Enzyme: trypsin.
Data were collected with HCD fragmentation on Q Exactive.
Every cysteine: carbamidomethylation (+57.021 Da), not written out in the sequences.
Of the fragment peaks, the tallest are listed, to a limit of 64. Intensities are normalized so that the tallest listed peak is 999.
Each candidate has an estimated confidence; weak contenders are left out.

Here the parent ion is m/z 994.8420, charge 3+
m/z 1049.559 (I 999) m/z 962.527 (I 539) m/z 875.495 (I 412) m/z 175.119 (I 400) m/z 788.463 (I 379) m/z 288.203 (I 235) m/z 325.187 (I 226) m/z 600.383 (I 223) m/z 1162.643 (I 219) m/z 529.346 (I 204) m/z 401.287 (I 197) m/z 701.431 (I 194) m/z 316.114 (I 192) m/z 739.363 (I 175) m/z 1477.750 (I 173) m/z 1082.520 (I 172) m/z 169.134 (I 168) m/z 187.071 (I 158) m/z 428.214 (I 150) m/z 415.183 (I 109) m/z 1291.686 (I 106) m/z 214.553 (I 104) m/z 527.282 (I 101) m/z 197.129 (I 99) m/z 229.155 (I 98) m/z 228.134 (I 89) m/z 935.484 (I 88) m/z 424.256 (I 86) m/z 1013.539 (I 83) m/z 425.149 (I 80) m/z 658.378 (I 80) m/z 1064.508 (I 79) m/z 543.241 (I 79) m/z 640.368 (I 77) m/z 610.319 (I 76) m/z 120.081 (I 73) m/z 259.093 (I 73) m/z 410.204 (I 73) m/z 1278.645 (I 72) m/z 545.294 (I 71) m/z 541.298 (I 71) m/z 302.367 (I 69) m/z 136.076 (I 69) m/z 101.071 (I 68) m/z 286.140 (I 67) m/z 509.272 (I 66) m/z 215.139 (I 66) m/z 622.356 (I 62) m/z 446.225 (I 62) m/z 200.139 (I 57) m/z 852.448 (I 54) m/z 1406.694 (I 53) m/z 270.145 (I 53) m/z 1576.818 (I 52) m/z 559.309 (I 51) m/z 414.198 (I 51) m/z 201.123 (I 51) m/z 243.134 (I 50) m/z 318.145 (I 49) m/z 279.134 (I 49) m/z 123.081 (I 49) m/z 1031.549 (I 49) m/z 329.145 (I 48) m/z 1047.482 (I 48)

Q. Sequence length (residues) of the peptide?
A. It has 28 residues.

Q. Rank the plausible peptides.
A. VSTGTVLNYM(+15.99)PVQVGEEISSSSTAQIIR
Chance of being right: 99%

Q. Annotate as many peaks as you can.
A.
immonium Q	101.071
immonium Y	136.076
int PV-CO	169.134
y(1)	175.119
int GE	187.071
int PV	197.129
int LN-CO	200.139
int TV	201.123
int EI-CO	215.139
int LN	228.134
int EI	243.134
int EE	259.093
b(3)-H2O	270.145
int VGE	286.140
y(2)	288.203
int GEE	316.114
int PVQ	325.187
y(3)	401.287
int QVGE	414.198
int VGEE	415.183
int PVQV	424.256
int NYM(+15.99)	425.149
b(5)-H2O	428.214
b(5)	446.225
b(6)-H2O	527.282
y(4)	529.346
b(6)	545.294
y(5)	600.383
int PVQVGE	610.319
b(7)-H2O	640.368
b(7)	658.378
y(6)	701.431
y(7)	788.463
y(8)	875.495
b(9)	935.484
y(9)	962.527
y(10)-H2O	1031.549
y(10)	1049.559
b(10)-H2O	1064.508
b(10)	1082.520
y(11)	1162.643
b(12)	1278.645
y(12)	1291.686
b(13)	1406.694
y(14)	1477.750
y(15)	1576.818

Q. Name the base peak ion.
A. Assignment for m/z 1049.559: y(10), i.e. the last 10 residues (SSSSTAQIIR), charge 1+.

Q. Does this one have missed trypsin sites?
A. None were missed.

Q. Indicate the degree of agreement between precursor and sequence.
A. Computed m/z 994.8411, giving +0.9 ppm error.